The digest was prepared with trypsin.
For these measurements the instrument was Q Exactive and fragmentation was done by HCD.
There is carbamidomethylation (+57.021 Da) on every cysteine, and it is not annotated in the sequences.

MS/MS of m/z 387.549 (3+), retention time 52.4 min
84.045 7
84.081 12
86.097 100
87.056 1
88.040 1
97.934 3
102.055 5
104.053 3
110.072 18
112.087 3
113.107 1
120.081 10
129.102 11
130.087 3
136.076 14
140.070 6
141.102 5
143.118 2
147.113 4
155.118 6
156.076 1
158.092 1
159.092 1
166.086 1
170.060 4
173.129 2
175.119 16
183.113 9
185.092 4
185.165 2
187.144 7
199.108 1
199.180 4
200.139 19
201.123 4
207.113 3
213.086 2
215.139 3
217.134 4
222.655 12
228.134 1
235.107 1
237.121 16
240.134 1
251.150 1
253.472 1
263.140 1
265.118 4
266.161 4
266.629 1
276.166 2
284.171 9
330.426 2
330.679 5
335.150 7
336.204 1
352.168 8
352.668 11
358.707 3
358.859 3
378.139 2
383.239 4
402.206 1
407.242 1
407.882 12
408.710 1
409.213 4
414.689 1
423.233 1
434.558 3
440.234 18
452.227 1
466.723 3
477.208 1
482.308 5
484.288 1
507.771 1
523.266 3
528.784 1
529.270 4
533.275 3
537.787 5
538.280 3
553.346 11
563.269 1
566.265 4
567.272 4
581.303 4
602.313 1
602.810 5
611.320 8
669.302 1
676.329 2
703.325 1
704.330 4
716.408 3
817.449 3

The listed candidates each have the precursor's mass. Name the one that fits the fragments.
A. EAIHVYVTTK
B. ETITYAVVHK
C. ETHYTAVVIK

Option: B; peptide: ETITYAVVHK.

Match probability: 99%
Matched peaks:
immonium E-H2O 84.045
immonium K-NH3 84.081
immonium L/I 86.097
a1 102.055
immonium H 110.072
y1-H2O 129.102
y1-NH3 130.087
immonium Y 136.076
y1 147.113
b2-H2O 213.086
y2-H2O 266.161
y2 284.171
internal-VVH 336.204
y6^2 358.707
y3 383.239
internal-AVVH 407.242
y4 482.308
b9^2 507.771
y5 553.346
y6 716.408
y7 817.449